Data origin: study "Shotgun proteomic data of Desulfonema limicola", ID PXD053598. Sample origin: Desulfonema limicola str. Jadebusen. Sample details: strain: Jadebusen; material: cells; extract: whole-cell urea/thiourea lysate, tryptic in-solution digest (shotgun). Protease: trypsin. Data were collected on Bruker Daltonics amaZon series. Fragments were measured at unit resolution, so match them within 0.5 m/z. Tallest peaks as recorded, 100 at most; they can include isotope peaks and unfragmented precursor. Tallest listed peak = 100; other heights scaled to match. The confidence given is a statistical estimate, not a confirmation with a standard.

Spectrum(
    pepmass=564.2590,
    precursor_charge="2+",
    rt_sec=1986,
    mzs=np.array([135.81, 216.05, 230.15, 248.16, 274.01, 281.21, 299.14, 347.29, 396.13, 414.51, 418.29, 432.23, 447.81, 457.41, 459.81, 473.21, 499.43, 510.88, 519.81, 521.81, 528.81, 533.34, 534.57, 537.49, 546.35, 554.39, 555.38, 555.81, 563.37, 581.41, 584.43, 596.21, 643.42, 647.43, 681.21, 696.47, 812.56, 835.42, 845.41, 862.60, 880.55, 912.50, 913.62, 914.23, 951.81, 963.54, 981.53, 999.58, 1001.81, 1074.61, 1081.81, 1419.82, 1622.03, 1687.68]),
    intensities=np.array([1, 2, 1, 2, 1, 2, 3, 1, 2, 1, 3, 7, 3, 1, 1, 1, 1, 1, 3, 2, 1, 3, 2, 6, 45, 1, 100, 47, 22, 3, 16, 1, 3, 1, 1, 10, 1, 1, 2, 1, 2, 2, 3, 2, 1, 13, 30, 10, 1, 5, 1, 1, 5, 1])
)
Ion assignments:
mz,ion
248.16,y(2) +TK
347.29,y(3) +V
418.29,y(4) +A
533.34,y(5) +D
696.47,y(6) +Y
999.58,y(9) +STD
432.23,b(5)
447.81,y(8)-H2O 2+
519.81,y(10)-H2O 2+
299.14,b(4)-H2O
963.54,b(10)-H2O
981.53,b(10) or y(9)-H2O
555.38,precursor-H2O 2+
Putative peptide: AGSTDYDAVTK
Probability correct: 0.99
Mods: none; Monoisotopic mass: 1126.5142 Da; Precursor mass error: -9.6 ppm; Matched intensity: 49%; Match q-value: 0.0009; From protein: Amino acid ABC transporter, substrate-binding protein (dnl_54780, A0A975GIZ1); Measured neutral mass: 1126.503 Da; Stretches of unproven order: A1-G2, S3-D5, T10-K11